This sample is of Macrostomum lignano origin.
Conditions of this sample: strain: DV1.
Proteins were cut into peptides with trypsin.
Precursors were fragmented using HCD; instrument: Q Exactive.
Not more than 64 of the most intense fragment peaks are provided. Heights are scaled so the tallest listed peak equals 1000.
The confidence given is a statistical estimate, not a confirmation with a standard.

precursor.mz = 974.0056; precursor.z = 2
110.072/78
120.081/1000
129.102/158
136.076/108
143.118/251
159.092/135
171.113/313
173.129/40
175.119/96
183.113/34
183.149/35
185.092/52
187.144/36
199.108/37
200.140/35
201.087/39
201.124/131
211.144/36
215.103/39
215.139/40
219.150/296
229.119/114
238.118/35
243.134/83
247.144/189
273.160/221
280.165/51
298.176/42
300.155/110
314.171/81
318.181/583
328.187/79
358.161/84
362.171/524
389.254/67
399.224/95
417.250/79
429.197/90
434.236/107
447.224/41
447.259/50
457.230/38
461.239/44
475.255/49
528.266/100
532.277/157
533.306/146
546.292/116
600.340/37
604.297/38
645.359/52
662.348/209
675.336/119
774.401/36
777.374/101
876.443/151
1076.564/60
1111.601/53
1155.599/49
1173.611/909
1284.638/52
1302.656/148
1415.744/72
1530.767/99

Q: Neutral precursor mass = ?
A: The value is 1945.997 Da, the product of (m/z − 1.00728) and 2.

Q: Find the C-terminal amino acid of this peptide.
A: Threonine, T.

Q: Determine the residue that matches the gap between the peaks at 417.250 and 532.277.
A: Taking the difference yields 115.027, in agreement with aspartate (D), residue mass 115.027.

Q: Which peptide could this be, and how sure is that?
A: AVFVDLEPTVVDEVRTGT
Certainty: 99%

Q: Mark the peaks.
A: 120.081 -> imm F, 143.118 -> a_2, 171.113 -> b_2, 173.129 -> int(TV-CO), 183.113 -> int(TV-H2O), 199.108 -> int(PT), 201.124 -> int(TV), 215.103 -> int(VD), 215.139 -> int(LE-CO), 219.150 -> int(VF-CO), 229.119 -> int(DL), 243.134 -> int(LE), 247.144 -> int(VF), 280.165 -> int(PTV-H2O), 298.176 -> int(PTV), 314.171 -> int(VVD), 318.181 -> b_3, 328.187 -> int(VDL), 358.161 -> int(DLE), 362.171 -> int(FVD), 389.254 -> a_4, 417.250 -> b_4, 434.236 -> y_4, 457.230 -> int(VDLE), 461.239 -> int(VFVD), 475.255 -> int(FVDL), 532.277 -> b_5, 533.306 -> y_5, 645.359 -> b_6, 662.348 -> y_6, 774.401 -> b_7, 777.374 -> y_7, 876.443 -> y_8, 1076.564 -> y_10, 1155.599 -> y_11-H2O, 1173.611 -> y_11, 1284.638 -> y_12-H2O, 1302.656 -> y_12, 1415.744 -> y_13, 1530.767 -> y_14

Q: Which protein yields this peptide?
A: Tubulin_C domain-containing protein (A0A1I8HG67), residues 63 to 80; number of other genes with the same peptide: 9.